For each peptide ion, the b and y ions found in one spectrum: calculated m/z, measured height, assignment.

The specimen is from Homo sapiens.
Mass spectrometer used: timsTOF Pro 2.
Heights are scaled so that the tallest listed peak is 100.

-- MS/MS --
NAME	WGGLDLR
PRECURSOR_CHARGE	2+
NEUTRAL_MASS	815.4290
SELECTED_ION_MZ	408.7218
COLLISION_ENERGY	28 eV
Ion m/z      Abund        annotation
288.203      99           y2
403.230      95           y3
414.214      65           b4
516.314      43           y4
573.336      36           y5
630.357      100          y6

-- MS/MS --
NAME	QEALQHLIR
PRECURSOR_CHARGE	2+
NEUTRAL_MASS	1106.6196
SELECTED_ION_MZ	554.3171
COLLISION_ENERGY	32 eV
Ion m/z      Abund        annotation
288.203      88           y2
329.146      82           b3
401.287      78           y3
538.346      87           y4
666.405      92           y5
779.489      64           y6
820.431      50           b7
850.526      100          y7
979.568      30           y8

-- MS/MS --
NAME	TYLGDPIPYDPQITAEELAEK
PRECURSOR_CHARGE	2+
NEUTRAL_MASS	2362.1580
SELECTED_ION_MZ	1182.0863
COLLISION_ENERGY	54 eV
Ion m/z      Abund        annotation
347.193      33           y3
378.202      39           b3
460.277      57           y4
550.251      31           b5
589.319      34           y5
647.304      36           b6
760.388      100          b7
789.399      14           y7
857.440      60           b8
890.447      65           y8
1003.531     24           y9
1135.531     41           b10
1228.642     11           y11
1506.732     13           y13
1603.785     38           y14

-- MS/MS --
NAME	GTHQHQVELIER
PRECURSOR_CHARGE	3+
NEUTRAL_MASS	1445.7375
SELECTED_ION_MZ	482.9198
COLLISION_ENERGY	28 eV
Ion m/z      Abund        annotation
345.159      84           b6(2+)
417.246      74           y3
424.194      46           b4
459.215      61           b8(2+)
530.330      99           y4
561.253      35           b5
659.372      100          y5
758.441      35           y6
886.499      54           y7
1023.558     26           y8

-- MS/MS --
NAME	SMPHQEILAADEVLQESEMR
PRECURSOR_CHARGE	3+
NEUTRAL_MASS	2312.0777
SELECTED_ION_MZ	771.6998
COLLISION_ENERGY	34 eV
Ion m/z      Abund        annotation
355.650      34           b6(2+)
390.171      27           y6(2+)
435.202      37           y3
446.713      51           y7(2+)
468.734      36           b8(2+)
504.253      30           b9(2+)
522.234      35           y4
597.285      35           b11(2+)
651.277      50           y5
661.806      100          b12(2+)
710.293      18           b6
779.335      47           y6
823.377      21           b7
892.419      25           y7
936.461      20           b8
991.488      37           y8
1004.470     14           b18(2+)
1007.498     29           b9
1078.535     26           b10
1120.530     37           y9
1193.562     9            b11
1235.557     19           y10
1322.604     16           b12
1421.673     16           b13

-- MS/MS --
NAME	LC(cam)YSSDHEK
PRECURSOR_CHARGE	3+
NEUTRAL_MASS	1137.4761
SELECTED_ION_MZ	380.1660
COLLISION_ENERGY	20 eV
Ion m/z      Abund        annotation
413.214      86           y3
437.185      59           b3
513.203      100          y8(2+)
528.241      39           y4
615.273      90           y5
702.305      96           y6
865.369      63           y7

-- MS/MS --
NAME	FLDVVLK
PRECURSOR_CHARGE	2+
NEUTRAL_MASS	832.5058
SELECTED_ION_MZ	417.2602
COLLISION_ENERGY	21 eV
Ion m/z      Abund        annotation
260.197      100          y2
359.265      82           y3
376.187      89           b3
475.255      89           b4
574.324      87           b5
686.445      50           y6

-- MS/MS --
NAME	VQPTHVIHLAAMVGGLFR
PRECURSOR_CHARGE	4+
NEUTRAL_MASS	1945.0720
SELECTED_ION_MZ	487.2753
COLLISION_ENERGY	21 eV
Ion m/z      Abund        annotation
228.134      37           b2
322.187      42           y2
390.215      8            y7(2+)
435.271      22           y3
456.756      45           b8(2+)
492.293      42           y4
513.298      32           b9(2+)
548.817      33           b10(2+)
549.314      100          y5
584.335      84           b11(2+)
586.324      21           y11(2+)
648.383      40           y6
649.856      77           b12(2+)
699.390      26           b13(2+)
727.900      21           b14(2+)
756.411      5            b15(2+)
760.930      30           y14(2+)
779.423      22           y7
812.953      22           b16(2+)
850.460      24           y8
921.497      10           y9
1034.582     11           y10

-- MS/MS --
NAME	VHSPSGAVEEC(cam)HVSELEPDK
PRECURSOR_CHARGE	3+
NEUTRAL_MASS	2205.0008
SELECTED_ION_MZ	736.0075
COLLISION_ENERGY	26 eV
Ion m/z      Abund        annotation
324.167      91           b3
736.322      41           y12(2+)
817.394      93           y7
849.886      93           y15(2+)
916.462      93           y8
941.928      100          y17(2+)
985.444      97           y18(2+)

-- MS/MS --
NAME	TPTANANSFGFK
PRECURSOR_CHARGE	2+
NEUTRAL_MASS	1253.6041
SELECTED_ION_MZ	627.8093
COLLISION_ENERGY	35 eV
Ion m/z      Abund        annotation
199.108      17           b2
294.181      15           y2
300.155      78           b3
351.203      28           y3
371.193      11           b4
556.273      11           b6
585.303      26           y5
670.315      4            b7
699.346      12           y6
955.463      100          y9
1056.511     45           y10
1153.564     10           y11

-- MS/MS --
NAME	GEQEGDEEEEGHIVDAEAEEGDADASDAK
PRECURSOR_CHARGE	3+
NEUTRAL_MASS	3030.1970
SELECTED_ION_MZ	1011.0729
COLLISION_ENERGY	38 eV
Ion m/z      Abund        annotation
315.130      100          b3
491.246      27           y5
769.816      22           b14(2+)
827.329      93           b15(2+)
849.358      44           y9
874.306      59           b8
927.369      65           b17(2+)
950.414      48           y19(2+)
962.888      72           b18(2+)
978.401      32           y10
1079.456     10           y21(2+)
1091.930     39           b20(2+)
1107.444     35           y11
1120.441     37           b21(2+)
1132.391     35           b10
1143.978     51           y22(2+)
1294.523     47           y25(2+)
1350.021     22           b26(2+)
1359.044     47           y26(2+)